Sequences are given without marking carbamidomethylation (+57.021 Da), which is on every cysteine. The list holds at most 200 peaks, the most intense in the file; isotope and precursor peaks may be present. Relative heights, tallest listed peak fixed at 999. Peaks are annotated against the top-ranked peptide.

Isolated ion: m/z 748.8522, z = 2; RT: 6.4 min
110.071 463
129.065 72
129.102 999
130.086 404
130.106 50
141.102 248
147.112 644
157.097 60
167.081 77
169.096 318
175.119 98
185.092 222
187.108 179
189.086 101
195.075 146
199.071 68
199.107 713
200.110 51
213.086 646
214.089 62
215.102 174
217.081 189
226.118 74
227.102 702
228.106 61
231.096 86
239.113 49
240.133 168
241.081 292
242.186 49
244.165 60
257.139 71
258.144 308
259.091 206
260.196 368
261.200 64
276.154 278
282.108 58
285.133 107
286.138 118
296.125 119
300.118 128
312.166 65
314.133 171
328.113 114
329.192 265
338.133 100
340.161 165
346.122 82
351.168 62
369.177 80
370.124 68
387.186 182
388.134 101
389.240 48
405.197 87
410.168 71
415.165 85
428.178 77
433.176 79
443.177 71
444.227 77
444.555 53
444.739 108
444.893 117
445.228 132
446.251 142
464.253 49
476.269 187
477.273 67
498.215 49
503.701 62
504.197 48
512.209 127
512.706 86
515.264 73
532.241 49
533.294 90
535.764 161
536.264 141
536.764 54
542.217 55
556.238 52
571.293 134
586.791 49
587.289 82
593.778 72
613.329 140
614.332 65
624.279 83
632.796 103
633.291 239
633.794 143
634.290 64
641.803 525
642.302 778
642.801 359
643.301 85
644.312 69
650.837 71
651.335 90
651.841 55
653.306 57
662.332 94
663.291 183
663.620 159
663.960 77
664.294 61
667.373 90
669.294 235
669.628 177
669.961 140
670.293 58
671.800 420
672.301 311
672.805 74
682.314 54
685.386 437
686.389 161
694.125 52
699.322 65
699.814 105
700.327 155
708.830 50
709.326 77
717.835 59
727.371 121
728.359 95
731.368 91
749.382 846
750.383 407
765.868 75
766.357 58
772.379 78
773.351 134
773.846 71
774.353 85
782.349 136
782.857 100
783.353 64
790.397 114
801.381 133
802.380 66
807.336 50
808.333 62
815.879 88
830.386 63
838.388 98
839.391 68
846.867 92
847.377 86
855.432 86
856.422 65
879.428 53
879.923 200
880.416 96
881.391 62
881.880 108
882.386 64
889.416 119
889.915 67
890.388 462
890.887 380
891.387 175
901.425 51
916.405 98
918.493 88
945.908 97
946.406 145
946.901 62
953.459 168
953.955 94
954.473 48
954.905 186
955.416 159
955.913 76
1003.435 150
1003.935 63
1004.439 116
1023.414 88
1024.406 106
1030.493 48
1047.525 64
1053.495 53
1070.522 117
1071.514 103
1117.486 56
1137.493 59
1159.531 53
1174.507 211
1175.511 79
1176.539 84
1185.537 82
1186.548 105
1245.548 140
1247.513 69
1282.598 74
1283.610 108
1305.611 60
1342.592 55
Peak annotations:
110.071 H immonium
129.102 y1-H2O
130.086 y1-NH3
130.106 y1-H2O M+1
147.112 y1
187.108 a2
215.102 b2
242.186 y2-H2O
260.196 y2
261.200 y2 M+1
282.108 PDS-H2O internal
300.118 PDS internal
328.113 DPD internal
389.240 y3
428.178 PDSQ internal
476.269 y4
477.273 y4 M+1
535.764 y9(2+)
536.264 y9(2+) M+1
536.764 y9(2+) M+2
556.238 PDSQQ internal
613.329 y5
614.332 y5 M+1
632.796 y11-H2O(2+)
633.291 y11-NH3(2+)
633.794 y11-NH3(2+) M+1
634.290 y11-NH3(2+) M+2
641.803 y11(2+)
642.302 y11(2+) M+1
642.801 y11(2+) M+2
643.301 y11(2+) M+3
699.322 y12(2+)
727.371 y6
855.432 y7
1053.495 y9-NH3
1070.522 y9
1185.537 y10
1186.548 y10 M+1
1282.598 y11
1283.610 y11 M+1
What it could be:
1. VDPDSQQNHSEIK, probability 99%
Modified residues: none
Molecular formula: C61H97N19O25
Calculated monoisotopic mass: 1495.6903 Da
Precursor mass error: -0.3 ppm
Bond coverage: 11 of 12
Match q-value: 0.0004
Organism: Homo sapiens

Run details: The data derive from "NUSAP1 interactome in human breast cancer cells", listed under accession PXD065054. Sample organism: Homo sapiens. Recorded for this sample: strain: MDA-MB-231; material: cell lysate; genotype: stable Flag-NUSAP1 expression; health: triple-negative breast cancer; treatment: MG132; dose: 10 µM; time: 6 h; extract: anti-Flag immunoprecipitation. Proteins were cut into peptides with trypsin. How were the spectra acquired? On Q Exactive HF, using HCD.